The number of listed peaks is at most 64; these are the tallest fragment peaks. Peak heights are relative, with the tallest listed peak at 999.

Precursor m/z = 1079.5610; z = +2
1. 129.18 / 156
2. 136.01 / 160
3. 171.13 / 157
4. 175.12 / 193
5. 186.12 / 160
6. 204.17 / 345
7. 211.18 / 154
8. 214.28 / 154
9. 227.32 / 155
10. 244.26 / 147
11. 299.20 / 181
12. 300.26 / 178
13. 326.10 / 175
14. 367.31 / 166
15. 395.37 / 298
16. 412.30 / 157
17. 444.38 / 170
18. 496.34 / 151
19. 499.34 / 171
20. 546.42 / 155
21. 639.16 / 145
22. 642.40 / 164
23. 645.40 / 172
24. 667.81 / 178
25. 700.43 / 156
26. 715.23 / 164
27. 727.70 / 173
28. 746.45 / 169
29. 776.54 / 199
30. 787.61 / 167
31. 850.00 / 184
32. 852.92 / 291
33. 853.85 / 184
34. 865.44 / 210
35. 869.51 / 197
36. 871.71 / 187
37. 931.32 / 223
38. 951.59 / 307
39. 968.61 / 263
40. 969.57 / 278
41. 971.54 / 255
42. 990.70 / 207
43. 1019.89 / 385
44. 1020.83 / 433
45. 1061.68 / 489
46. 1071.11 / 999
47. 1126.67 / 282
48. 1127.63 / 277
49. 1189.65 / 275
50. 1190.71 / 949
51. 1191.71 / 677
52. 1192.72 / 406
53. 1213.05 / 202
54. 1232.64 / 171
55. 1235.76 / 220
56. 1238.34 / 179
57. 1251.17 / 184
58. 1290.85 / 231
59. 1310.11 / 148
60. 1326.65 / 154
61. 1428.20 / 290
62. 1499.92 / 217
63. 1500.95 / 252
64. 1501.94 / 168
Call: QIGISC[Carbamidomethyl]PIVPGIM[Oxidation]PINNYR (confident, 99%)
PTMs: carbamidomethylation on C6 and oxidation on M13 | Elemental formula: C95H156N26O27S2 | Calculated monoisotopic mass: 2157.1075 Da | Precursor mass error: -0.0 ppm | Explained intensity: 32% | Cleavages seen: 9 of 18 | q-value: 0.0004 | Measured neutral mass: 2157.107 Da | Stretches of unproven order: Q1-G3, P7-I8, P10-I12, P14-Y18
Peak labels: 136.01: imm(Y); 175.12: y1; 214.28: a2; 299.20: b3; 395.37: b4-NH3; 412.30: b4; 499.34: b5; 642.40: b6-NH3; 645.40: y11^2; 776.54: y6; 869.51: b8; 951.59: b9-NH3; 968.61: b9; 1190.71: y10; 1191.71: y10 iso1; 1235.76: b12; 1499.92: y13; 1500.95: y13 iso1

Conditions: Sample: Arabidopsis thaliana. Experimental condition: material: seedlings; time: 10 days old. Protein cleavage by trypsin. Mass spectrometer used: Orbitrap Fusion. Low-resolution MS/MS; allow 0.5 m/z on fragment masses.